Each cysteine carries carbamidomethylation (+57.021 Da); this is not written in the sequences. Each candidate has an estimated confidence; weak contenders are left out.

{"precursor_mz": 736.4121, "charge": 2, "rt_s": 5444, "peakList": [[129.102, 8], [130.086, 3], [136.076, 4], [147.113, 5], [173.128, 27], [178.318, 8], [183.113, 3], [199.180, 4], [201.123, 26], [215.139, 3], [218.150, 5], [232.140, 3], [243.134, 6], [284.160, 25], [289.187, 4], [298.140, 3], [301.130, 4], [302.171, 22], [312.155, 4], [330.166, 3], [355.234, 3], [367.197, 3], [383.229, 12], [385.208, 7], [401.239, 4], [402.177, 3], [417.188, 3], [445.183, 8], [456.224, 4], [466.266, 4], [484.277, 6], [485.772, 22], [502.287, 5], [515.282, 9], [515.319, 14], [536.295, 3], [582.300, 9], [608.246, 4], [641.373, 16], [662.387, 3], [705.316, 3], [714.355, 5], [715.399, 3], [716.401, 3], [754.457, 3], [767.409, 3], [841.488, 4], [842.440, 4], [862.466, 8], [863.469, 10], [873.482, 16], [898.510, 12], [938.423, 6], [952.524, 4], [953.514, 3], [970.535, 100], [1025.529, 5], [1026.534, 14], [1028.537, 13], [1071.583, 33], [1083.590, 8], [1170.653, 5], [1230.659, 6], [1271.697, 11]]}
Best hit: TVTVTPPNFPLTGK
Confidence: 99%
Not ruled out: nothing close
PTMs: none | Molecular formula: C68H110N16O20 | Precursor error: +1.0 ppm | Intensity explained: 62% | Backbone bonds with an ion: 8 of 13 | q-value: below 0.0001 | Neutral mass: 1470.810 Da | Order not fixed by the main ion series: T1-V2, P7-N8, P10-G13
Annotated peaks: 147.113 -> y1; 515.319 -> y5; 662.387 -> y6; 873.482 -> y8; 970.535 -> y9; 485.772 -> y9(2+); 1071.583 -> y10; 536.295 -> y10(2+); 1170.653 -> y11; 1271.697 -> y12; 201.123 -> b2; 302.171 -> b3; 401.239 -> b4; 502.287 -> b5; 129.102 -> y1-H2O; 130.086 -> y1-NH3; 952.524 -> y9-H2O; 953.514 -> y9-NH3; 183.113 -> b2-H2O; 284.160 -> b3-H2O; 383.229 -> b4-H2O; 484.277 -> b5-H2O; 173.128 -> a2; 215.139 -> int LT; 456.224 -> int PPNF

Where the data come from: Conditions of this sample: organism: Homo sapiens; method: Orbitrap Fusion Lumos, trypsin digest, EThcD. The sample was digested using trypsin. The data were collected using HCD fragmentation.